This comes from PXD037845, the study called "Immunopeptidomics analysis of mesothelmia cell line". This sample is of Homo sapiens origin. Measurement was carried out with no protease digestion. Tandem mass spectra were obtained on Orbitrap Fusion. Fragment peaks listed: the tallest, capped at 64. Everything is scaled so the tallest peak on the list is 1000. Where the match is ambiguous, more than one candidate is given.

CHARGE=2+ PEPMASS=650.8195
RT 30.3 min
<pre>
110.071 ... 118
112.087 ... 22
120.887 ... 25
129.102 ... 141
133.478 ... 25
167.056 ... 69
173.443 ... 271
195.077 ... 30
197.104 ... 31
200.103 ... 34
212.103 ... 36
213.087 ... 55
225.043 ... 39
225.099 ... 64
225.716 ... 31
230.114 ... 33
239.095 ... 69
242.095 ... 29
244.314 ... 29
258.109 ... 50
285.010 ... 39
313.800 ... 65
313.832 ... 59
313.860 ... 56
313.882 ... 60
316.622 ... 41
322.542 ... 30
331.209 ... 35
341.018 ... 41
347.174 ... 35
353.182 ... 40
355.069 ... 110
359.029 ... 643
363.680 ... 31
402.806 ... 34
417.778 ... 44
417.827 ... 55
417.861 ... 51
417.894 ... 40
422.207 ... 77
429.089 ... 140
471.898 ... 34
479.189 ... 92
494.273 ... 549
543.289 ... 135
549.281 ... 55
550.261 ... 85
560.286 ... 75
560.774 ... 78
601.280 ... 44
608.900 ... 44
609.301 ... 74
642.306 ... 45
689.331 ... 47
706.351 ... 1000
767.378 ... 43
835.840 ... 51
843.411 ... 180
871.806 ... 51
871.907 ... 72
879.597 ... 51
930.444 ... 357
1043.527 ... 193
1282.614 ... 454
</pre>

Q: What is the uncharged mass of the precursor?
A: The expression (m/z − 1.00728) × 2 evaluates to 1299.624 Da.

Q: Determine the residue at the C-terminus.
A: Y, tyrosine.

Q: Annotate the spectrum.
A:
imm. H	110.071
imm. R-NH3	112.087
int(SH-CO)	197.104
int(PD)	213.087
int(SH)	225.099
a2	230.114
b2	258.109
b3-H2O	353.182
y7²⁺	422.207
y4	494.273
b10²⁺	560.286
y5	609.301
precursor-NH3²⁺	642.306
y6-NH3	689.331
y6	706.351
y7	843.411
y8	930.444
y9	1043.527

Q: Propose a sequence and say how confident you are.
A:
1. QEISHPDVGRY 99%

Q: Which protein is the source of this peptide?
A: F-box only protein 21 (FBXO21, O94952), residues 575 to 585.

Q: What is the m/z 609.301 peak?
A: mz=609.301; ion=y5; description=the last 5 residues (DVGRY), charge 1+

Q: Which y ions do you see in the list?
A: y4, y5, y6, y7, y8 and y9.

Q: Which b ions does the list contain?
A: b2 and b10.